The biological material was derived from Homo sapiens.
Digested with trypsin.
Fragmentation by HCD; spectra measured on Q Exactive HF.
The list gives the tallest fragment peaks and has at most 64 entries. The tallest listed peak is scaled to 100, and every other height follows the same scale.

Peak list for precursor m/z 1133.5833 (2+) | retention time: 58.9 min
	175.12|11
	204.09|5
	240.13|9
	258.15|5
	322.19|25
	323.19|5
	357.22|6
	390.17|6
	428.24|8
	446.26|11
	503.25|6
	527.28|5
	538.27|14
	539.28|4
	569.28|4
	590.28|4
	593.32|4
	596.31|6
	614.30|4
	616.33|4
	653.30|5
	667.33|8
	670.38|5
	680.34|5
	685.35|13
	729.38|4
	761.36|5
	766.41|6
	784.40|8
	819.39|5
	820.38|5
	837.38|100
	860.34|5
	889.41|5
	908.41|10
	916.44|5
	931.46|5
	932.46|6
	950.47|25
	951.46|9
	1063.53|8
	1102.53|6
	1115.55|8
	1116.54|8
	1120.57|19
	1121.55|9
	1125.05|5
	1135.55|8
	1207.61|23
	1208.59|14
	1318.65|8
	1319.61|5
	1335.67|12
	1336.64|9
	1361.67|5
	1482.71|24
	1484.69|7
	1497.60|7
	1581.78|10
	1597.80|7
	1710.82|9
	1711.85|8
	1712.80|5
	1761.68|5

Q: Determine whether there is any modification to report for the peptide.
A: No modifications to list.

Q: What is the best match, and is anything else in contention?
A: ASVVAQEVFQSGIIPSDTDFR (firm, 99%)

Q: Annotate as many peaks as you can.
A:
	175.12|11 [y1]
	204.09|5 [unassigned]
	240.13|9 [b3-H2O]
	258.15|5 [b3]
	322.19|25 [y2]
	323.19|5 [unassigned]
	357.22|6 [b4]
	390.17|6 [unassigned]
	428.24|8 [unassigned]
	446.26|11 [unassigned]
	503.25|6 [unassigned]
	527.28|5 [unassigned]
	538.27|14 [y4]
	539.28|4 [b6-NH3]
	569.28|4 [unassigned]
	590.28|4 [unassigned]
	593.32|4 [unassigned]
	596.31|6 [unassigned]
	614.30|4 [unassigned]
	616.33|4 [unassigned]
	653.30|5 [y5]
	667.33|8 [b7-H2O]
	670.38|5 [unassigned]
	680.34|5 [unassigned]
	685.35|13 [b7]
	729.38|4 [unassigned]
	761.36|5 [unassigned]
	766.41|6 [b8-H2O]
	784.40|8 [b8]
	819.39|5 [unassigned]
	820.38|5 [unassigned]
	837.38|100 [y7]
	860.34|5 [unassigned]
	889.41|5 [unassigned]
	908.41|10 [unassigned]
	916.44|5 [unassigned]
	931.46|5 [unassigned]
	932.46|6 [y8-H2O]
	950.47|25 [y8]
	951.46|9 [unassigned]
	1063.53|8 [y9]
	1102.53|6 [y10-H2O]
	1115.55|8 [unassigned]
	1116.54|8 [unassigned]
	1120.57|19 [y10]
	1121.55|9 [unassigned]
	1125.05|5 [precursor-NH3²⁺]
	1135.55|8 [unassigned]
	1207.61|23 [y11]
	1208.59|14 [unassigned]
	1318.65|8 [y12-NH3]
	1319.61|5 [unassigned]
	1335.67|12 [y12]
	1336.64|9 [unassigned]
	1361.67|5 [unassigned]
	1482.71|24 [y13]
	1484.69|7 [unassigned]
	1497.60|7 [unassigned]
	1581.78|10 [y14]
	1597.80|7 [unassigned]
	1710.82|9 [y15]
	1711.85|8 [b17-NH3]
	1712.80|5 [unassigned]
	1761.68|5 [unassigned]

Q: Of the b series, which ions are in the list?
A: b3, b4, b7 and b8.